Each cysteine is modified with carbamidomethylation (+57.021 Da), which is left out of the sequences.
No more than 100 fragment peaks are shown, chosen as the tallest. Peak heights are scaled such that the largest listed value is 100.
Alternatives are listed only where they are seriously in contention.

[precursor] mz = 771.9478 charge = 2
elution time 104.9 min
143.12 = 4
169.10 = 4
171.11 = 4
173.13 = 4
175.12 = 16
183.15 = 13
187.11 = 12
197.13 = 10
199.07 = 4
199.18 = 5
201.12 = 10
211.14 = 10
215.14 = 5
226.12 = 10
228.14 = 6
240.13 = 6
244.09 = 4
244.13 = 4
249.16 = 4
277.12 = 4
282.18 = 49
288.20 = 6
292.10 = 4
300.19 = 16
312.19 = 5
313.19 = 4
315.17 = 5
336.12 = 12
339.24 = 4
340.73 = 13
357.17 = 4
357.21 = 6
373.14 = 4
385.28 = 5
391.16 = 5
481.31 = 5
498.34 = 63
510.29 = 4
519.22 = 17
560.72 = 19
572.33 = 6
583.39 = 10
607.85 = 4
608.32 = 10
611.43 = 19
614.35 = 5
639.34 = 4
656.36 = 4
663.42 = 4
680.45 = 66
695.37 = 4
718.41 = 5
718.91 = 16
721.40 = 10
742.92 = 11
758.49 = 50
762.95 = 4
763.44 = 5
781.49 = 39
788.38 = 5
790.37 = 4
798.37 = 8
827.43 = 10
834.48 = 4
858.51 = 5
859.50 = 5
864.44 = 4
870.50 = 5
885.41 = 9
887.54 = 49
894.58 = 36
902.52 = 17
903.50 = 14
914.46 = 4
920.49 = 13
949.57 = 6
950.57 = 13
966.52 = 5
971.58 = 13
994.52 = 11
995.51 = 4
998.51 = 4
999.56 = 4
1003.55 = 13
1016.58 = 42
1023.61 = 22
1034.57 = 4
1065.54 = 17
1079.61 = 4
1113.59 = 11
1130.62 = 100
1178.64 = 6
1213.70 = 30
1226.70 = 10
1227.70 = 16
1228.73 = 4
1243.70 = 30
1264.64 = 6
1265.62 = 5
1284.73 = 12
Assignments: y9 = 1130.62, y4 = 498.34, y6 = 758.49, y7 = 887.54, b3-H2O = 282.18, y8 = 1016.58, y10 = 1243.70, y5 = 611.43, y1 = 175.12, b3 = 300.19, int LP-CO = 183.15, b2 = 187.11, y9-NH3 = 1113.59, int LP = 211.14, int SL = 201.12, int LN = 228.14, y2 = 288.20, y4-NH3 = 481.31, p-NH3++ = 763.44, p-H2O++ = 762.95, int NE = 244.09, b6 = 656.36, b8-H2O = 914.46, y8-NH3 = 999.56, b5-NH3 = 510.29, int LNE = 357.17, b2-H2O = 169.10, int Q(deam)F = 277.12, int SL-CO = 173.13
Candidates, best first:
- VSLLNEQ(deam)FLPLIR | 99%
PTMs: deamidation on Q7 | Monoisotopic mass: 1541.8817 Da | Matched intensity: 44% | From protein: HEAT repeat-containing protein 1 (HEATR1, Q9H583) | Measured neutral mass: 1541.881 Da | Residues the ladder does not order: V1-S2, P10-L11

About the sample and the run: The analysed material came from Homo sapiens. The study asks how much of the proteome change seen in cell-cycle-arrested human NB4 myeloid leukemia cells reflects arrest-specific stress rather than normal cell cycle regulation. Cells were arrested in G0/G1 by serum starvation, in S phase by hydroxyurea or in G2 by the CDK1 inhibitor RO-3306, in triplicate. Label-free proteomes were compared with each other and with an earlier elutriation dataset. The sample: strain: NB4; material: cells; medium: RPMI-1640; method: label-free nanoLC-MS/MS, Q Exactive, Top10 HCD. Digestion protease: trypsin. Ion dissociation was performed by HCD.